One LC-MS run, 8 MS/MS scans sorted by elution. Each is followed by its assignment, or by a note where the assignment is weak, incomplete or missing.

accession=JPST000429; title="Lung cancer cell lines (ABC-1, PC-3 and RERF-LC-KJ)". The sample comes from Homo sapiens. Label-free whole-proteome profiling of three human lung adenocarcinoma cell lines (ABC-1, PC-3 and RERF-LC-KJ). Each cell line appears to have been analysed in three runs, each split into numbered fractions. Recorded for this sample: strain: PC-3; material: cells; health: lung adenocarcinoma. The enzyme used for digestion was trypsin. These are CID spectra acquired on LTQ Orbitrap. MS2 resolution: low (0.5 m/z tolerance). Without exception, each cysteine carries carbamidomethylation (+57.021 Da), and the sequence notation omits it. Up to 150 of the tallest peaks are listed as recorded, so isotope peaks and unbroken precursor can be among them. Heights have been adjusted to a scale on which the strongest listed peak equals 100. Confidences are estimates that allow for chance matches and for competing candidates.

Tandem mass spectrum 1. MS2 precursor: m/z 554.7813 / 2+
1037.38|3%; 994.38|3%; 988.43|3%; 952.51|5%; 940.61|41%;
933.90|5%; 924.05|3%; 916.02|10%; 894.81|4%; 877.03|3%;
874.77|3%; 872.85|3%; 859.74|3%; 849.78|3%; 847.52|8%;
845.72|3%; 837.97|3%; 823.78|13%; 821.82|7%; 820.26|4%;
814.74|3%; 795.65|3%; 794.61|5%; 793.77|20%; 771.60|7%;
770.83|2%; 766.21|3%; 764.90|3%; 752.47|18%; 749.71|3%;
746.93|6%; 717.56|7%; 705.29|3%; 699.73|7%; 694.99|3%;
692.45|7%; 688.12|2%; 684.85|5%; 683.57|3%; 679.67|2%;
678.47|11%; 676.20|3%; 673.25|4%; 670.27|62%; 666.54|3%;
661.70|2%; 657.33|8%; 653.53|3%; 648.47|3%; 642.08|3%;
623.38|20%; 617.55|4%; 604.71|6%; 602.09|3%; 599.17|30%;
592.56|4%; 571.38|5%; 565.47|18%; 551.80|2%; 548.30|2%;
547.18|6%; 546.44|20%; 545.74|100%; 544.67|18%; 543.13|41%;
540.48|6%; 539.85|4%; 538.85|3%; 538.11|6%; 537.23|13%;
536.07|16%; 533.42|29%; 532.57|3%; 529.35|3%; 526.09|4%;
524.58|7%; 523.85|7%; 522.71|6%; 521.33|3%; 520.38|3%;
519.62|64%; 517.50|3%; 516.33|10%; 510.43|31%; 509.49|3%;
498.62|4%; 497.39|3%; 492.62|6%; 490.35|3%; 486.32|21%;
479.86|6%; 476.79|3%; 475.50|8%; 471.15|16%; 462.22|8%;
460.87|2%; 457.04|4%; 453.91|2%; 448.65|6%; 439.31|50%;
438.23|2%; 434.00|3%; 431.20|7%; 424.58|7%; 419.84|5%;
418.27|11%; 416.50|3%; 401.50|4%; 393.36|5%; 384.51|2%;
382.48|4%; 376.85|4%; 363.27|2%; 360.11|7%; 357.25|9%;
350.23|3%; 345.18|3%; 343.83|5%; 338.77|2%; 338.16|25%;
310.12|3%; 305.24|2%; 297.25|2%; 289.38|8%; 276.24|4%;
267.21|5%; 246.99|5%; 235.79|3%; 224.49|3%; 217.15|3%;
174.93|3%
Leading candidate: [+43.0058]-LEAEIATYR
Match confidence: probable
Marked peaks: 338.16 is y2, 357.25 is b3, 439.31 is y3, 486.32 is b4, 510.43 is y4, 545.74 is prec-H2O^2+, 599.17 is b5, 623.38 is y5, 670.27 is b6, 752.47 is y6, 771.60 is b7, 952.51 is y8

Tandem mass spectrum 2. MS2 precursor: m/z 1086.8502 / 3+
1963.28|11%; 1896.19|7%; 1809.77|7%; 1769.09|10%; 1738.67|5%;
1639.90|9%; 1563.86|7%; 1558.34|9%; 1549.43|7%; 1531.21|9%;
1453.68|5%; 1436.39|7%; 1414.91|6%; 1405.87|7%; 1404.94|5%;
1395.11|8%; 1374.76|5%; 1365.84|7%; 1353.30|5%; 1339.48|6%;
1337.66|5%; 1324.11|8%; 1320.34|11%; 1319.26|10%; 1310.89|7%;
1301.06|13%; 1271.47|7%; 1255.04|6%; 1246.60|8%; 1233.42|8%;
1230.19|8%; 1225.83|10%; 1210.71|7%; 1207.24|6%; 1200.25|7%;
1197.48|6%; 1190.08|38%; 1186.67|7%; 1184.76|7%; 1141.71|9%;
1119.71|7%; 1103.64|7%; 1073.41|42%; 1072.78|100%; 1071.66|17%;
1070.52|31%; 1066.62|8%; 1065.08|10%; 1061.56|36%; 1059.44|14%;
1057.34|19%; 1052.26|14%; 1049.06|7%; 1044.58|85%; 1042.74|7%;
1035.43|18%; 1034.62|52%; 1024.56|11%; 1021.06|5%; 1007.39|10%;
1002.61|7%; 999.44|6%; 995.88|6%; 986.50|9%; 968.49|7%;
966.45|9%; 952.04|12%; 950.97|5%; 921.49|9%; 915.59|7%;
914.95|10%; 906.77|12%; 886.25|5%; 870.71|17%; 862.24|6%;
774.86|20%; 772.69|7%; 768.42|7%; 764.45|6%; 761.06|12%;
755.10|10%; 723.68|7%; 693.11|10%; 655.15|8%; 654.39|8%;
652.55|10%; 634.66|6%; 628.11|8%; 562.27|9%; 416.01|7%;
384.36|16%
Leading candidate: no peptide assigned

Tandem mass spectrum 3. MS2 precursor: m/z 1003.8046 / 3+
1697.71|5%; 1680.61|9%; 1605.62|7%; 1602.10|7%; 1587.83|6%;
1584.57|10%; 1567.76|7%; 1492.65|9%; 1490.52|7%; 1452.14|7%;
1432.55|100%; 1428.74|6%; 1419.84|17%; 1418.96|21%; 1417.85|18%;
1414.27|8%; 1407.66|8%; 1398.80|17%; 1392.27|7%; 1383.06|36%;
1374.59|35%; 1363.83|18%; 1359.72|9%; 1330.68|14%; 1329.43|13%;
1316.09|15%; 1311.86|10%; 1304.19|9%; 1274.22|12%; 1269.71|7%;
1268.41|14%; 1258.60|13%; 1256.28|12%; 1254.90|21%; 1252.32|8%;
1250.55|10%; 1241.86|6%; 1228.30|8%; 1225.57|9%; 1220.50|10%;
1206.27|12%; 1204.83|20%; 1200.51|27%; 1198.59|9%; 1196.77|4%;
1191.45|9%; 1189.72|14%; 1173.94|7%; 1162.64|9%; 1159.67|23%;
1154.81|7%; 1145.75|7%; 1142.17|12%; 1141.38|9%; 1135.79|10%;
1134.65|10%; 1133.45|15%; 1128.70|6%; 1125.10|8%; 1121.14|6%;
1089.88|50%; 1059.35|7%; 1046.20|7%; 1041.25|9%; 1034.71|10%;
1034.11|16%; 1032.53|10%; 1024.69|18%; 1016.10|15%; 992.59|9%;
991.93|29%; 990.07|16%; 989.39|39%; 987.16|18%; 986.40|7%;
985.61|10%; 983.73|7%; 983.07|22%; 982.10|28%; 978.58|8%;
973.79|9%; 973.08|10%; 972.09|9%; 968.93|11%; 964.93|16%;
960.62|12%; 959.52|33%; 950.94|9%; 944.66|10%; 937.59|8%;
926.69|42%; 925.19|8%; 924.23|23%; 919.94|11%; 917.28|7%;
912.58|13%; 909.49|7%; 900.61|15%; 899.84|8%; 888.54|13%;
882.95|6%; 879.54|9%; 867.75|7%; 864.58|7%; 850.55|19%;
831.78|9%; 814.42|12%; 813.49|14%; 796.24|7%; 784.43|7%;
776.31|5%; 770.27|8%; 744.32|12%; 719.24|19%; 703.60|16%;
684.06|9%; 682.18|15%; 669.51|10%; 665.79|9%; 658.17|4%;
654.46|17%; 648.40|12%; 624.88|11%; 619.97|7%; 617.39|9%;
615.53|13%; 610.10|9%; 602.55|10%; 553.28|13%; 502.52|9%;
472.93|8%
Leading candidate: [+43.0058]-DHSVAESLNYVASWNMSMLQTQDLVK
Match confidence: probable
Marked peaks: 472.93 is y8^2+, 553.28 is b5, 602.55 is y5, 682.18 is b6, 813.49 is y7-H2O, 944.66 is y8, 978.58 is b9-H2O, 1089.88 is b19^2+, 1121.14 is y19^2+, 1159.67 is b10, 1162.64 is y10, 1204.83 is b21^2+, 1258.60 is b11, 1329.43 is b12, 1383.06 is b24^2+, 1407.66 is y12, 1432.55 is b25^2+

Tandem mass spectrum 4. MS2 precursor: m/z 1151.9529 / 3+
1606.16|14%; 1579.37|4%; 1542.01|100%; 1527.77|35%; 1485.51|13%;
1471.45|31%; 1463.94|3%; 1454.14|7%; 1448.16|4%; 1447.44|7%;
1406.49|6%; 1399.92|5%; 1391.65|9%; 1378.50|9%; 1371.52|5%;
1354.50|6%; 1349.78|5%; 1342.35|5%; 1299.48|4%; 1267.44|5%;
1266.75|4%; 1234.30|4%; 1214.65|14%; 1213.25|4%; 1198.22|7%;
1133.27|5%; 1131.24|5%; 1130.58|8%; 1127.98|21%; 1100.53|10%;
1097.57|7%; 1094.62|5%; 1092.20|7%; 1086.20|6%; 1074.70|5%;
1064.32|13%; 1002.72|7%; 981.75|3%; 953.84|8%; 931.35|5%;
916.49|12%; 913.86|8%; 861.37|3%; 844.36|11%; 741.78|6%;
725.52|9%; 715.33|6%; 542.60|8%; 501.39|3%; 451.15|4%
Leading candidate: [+43.0058]-IQDLPPVDLSLVNKDENAIYFLGNSLGLQPK
Match confidence: unlikely
Marked peaks: 542.60 is y5, 725.52 is y7-NH3 or y13^2+, 913.86 is y9, 931.35 is y17-H2O^2+, 1214.65 is b21^2+, 1267.44 is y23^2+, 1391.65 is b25-H2O^2+, 1471.45 is y27^2+, 1485.51 is b27^2+, 1527.77 is y28^2+, 1542.01 is b28^2+, 1606.16 is b29^2+

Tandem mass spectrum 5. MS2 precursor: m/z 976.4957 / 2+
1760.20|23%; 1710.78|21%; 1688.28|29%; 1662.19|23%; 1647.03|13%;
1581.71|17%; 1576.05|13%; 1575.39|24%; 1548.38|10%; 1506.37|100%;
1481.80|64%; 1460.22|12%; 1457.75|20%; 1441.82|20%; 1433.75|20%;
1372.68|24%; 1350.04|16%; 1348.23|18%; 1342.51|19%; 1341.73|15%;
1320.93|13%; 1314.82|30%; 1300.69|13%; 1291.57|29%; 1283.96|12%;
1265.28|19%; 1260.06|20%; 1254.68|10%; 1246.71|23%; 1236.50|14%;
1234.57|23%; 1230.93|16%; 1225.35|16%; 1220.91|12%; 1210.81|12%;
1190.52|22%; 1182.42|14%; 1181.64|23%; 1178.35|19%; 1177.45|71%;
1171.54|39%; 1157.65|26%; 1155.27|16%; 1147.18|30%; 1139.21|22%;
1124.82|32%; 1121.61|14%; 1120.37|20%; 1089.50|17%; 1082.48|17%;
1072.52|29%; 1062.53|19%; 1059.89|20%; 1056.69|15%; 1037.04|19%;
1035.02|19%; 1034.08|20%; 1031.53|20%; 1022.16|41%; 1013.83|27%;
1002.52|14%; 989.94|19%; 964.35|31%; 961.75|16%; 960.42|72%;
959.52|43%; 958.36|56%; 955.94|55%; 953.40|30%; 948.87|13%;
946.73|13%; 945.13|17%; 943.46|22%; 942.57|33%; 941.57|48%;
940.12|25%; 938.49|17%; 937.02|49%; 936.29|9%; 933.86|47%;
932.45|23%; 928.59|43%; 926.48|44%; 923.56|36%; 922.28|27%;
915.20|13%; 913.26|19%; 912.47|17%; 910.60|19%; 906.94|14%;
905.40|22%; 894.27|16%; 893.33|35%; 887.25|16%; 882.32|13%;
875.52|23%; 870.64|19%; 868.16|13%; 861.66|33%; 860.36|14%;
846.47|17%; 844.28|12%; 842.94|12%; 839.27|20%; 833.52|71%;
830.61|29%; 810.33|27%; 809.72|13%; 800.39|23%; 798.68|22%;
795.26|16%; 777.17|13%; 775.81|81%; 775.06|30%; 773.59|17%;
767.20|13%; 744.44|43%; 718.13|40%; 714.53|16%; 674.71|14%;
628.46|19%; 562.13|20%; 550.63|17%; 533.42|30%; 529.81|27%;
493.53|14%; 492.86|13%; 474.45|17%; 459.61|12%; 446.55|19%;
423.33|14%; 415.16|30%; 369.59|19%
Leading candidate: [+43.0058]-ELEFLSMANVELSSLAR
Match confidence: probable
Marked peaks: 415.16 is b3, 562.13 is b4, 893.33 is b7, 894.27 is b7 isotope, 964.35 is b8, 1177.45 is b10, 1178.35 is b10 isotope, 1190.52 is y11, 1372.68 is y13-H2O

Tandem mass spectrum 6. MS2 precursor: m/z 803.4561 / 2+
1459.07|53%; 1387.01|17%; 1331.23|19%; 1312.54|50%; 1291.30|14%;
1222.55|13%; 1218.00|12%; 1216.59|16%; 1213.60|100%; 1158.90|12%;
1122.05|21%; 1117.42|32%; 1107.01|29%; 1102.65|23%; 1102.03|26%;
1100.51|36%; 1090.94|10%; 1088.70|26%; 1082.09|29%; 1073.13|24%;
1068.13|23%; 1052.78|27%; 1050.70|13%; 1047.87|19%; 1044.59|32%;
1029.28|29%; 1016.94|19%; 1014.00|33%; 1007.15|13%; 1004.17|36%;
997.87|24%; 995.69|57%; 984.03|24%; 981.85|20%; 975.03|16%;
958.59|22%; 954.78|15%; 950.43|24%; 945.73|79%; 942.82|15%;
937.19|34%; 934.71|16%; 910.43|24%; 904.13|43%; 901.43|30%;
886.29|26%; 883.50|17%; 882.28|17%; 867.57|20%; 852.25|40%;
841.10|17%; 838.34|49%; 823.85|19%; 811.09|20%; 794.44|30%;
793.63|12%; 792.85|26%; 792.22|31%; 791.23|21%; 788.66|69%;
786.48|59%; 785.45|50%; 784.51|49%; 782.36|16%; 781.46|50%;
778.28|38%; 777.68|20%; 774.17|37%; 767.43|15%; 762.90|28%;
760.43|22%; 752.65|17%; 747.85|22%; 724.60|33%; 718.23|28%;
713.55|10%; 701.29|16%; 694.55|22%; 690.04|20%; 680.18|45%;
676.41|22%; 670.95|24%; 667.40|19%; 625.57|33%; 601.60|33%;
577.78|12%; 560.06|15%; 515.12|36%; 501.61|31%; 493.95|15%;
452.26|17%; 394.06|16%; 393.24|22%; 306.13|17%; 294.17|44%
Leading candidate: [+43.0058]-VIQQLEGAFALVFK
Match confidence: probable
Marked peaks: 294.17 is y2, 393.24 is y3, 724.60 is y6, 794.44 is prec-H2O^2+, 852.25 is y8, 882.28 is b8, 1100.51 is b10, 1213.60 is b11, 1222.55 is y11, 1312.54 is b12

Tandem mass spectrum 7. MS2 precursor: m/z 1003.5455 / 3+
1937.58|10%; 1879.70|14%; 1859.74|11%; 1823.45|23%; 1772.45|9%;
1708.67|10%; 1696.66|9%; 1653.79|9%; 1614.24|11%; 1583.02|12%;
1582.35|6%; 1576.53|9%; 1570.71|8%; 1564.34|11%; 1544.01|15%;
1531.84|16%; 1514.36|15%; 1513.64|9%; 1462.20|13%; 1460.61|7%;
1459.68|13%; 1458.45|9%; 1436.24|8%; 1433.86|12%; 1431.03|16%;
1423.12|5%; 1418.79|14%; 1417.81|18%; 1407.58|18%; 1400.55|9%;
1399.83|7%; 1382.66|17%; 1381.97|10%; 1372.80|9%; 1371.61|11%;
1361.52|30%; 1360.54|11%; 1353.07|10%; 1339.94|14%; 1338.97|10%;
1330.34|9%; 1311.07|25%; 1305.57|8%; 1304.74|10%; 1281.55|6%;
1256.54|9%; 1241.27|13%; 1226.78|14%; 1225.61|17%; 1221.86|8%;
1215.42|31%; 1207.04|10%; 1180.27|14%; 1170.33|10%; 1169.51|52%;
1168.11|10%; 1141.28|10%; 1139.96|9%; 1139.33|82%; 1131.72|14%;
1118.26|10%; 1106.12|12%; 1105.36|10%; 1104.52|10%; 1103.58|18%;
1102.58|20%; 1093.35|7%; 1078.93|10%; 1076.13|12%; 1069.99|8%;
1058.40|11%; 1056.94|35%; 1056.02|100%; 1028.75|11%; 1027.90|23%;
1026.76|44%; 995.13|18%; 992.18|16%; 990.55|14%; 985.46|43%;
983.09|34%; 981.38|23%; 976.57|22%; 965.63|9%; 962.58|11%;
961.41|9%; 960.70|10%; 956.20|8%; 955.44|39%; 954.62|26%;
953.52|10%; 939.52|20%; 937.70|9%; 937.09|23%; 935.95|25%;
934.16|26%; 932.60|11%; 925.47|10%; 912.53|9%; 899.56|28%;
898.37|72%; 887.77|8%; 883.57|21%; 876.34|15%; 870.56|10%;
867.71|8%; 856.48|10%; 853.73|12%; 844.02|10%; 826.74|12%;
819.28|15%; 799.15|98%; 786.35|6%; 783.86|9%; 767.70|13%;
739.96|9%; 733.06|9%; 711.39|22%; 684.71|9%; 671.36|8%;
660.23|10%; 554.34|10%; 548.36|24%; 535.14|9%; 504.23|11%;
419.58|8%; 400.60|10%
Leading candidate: [+43.0058]-MVGQVLGAVGALPEIFTELEISYFLLR
Match confidence: possible
Marked peaks: 548.36 is y4, 671.36 is b6, 711.39 is y5, 739.96 is b15^2+, 799.15 is b8, 898.37 is b9, 899.56 is b9 isotope, 955.44 is b10, 983.09 is y16-H2O^2+, 985.46 is b19^2+, 992.18 is y16^2+, 1056.02 is y18^2+, 1139.33 is b12, 1141.28 is y20^2+, 1169.51 is y21^2+, 1304.74 is b24^2+, 1339.94 is y24^2+, 1417.81 is y26^2+ or b26^2+

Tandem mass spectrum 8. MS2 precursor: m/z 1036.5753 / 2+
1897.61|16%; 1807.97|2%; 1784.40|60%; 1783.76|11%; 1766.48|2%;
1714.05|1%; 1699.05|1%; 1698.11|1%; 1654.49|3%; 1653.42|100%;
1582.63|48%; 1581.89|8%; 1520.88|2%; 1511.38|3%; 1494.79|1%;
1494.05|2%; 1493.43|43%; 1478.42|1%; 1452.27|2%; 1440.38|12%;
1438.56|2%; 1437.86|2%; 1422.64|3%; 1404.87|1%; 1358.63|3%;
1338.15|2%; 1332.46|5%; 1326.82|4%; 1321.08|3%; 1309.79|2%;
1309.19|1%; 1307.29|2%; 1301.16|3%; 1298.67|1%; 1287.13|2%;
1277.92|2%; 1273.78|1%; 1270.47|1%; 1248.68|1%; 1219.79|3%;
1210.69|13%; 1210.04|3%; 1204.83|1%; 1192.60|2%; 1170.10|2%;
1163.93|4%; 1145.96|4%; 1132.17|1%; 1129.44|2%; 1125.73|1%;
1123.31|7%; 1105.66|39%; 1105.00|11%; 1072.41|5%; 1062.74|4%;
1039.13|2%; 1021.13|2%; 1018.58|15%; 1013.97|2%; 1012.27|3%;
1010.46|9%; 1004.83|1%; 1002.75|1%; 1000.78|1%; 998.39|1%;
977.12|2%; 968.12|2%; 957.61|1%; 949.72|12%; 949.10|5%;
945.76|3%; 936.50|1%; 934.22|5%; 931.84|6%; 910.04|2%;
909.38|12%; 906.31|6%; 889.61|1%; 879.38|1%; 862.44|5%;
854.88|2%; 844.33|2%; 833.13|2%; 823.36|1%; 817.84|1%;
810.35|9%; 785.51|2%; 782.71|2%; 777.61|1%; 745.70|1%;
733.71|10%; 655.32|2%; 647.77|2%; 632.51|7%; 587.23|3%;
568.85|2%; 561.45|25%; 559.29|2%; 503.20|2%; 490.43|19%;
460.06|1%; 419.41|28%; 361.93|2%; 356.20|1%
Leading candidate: [+43.0058]-QLALEVIVTLSETAAAMLR
Match confidence: probable
Marked peaks: 419.41 is y3, 490.43 is y4, 561.45 is y5, 810.35 is b7, 862.44 is y8, 909.38 is b8, 1010.46 is b9, 1105.66 is b10-H2O, 1210.69 is b11, 1358.63 is y13-NH3, 1422.64 is b13-H2O, 1582.63 is b15